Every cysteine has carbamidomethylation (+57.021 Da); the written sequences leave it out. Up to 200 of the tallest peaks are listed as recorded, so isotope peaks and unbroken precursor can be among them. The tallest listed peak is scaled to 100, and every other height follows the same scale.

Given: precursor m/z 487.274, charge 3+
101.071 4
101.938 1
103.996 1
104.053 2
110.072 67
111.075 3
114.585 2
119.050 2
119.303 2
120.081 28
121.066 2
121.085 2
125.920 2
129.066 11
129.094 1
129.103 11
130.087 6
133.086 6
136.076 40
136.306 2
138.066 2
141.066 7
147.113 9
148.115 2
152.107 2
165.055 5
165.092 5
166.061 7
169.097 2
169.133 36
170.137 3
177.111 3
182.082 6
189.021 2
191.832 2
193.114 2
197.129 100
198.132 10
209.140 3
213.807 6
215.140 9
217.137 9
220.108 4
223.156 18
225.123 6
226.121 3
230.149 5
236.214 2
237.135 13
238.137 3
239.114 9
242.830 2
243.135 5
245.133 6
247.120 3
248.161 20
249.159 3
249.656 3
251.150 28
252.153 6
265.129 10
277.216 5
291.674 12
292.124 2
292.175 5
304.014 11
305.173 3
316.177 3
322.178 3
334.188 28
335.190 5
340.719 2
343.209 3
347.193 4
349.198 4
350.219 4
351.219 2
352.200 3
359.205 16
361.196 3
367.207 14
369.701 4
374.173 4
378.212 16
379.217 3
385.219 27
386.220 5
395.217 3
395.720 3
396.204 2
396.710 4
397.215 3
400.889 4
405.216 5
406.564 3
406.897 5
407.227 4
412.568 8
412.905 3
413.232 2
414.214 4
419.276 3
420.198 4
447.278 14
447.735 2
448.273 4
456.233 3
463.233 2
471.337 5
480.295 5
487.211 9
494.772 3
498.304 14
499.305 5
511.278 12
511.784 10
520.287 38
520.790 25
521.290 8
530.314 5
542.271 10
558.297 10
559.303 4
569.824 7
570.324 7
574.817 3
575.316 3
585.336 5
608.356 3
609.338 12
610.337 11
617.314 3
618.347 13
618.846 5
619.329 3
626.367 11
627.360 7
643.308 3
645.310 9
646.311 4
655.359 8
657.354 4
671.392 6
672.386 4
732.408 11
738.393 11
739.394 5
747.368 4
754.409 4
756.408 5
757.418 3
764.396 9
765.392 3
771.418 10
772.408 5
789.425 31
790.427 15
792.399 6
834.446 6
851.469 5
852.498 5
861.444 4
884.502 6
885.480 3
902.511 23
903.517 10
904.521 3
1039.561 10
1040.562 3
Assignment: (pyro)-QLPVHLYQIHTK
Confidence: 0.99
PTMs: cyclisation to pyroglutamate on the N-terminus
Cleavages seen: 10 of 11
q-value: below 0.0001
Taxon: Helicobacter cinaedi
Observed mass: 1458.800 Da
Order taken from the database: Q1-L2
Peak identities: immonium Q 101.07, immonium H 110.07, immonium H iso1 111.08, y1-H2O 129.10, y1-NH3 130.09, immonium Y 136.08, y1 147.11, y1 iso1 148.12, y3++ 193.11, a2 197.13, a2 iso1 198.13, internal-VH-CO 209.14, internal-HL-CO 223.16, b2 225.12, y2-H2O 230.15, internal-VH 237.14, internal-VH iso1 238.14, internal-HT 239.11, y2 248.16, y4++ 249.66, internal-HL 251.15, internal-HL iso1 252.15, y5-NH3++ 305.17, b3 322.18, internal-PVH 334.19, internal-PVH iso1 335.19, internal-VHL 350.22, internal-IHT 352.20, y3-H2O 367.21, y3 385.22, y3 iso1 386.22, y6++ 395.22, internal-LYQ 405.22, y10+++ 412.57, y10+++ iso1 412.91, internal-HLY 414.21, y4-H2O 480.30, y4 498.30, y4 iso1 499.31, y8-H2O++ 511.28, y8-H2O++ iso1 511.78, y8++ 520.29, y8++ iso1 520.79, y8++ iso2 521.29, internal-HLYQ 542.27, b5 558.30, b5 iso1 559.30, y9++ 569.82, y9++ iso1 570.32, y5-H2O 608.36, y5-NH3 609.34, internal-PVHLY 610.34, y10++ 618.35, y10++ iso1 618.85, y5 626.37, b11++ 657.35, b6 671.39, internal-PVHLYQ 738.39, internal-PVHLYQ iso1 739.39, y6-H2O 771.42, y6-NH3 772.41, y6 789.43, y6 iso1 790.43, b7 834.45, y7-H2O 884.50, y7-NH3 885.48, y7 902.51, y7 iso1 903.52, y7 iso2 904.52, y8 1039.56, y8 iso1 1040.56

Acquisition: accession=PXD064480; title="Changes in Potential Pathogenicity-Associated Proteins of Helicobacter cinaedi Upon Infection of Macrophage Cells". Taxon: Helicobacter cinaedi CCUG 18818 = ATCC BAA-847. Conditions of this sample: strain: ATCC BAA-847. The proteins were cleaved with trypsin. Note that the instrument was Q Exactive HF.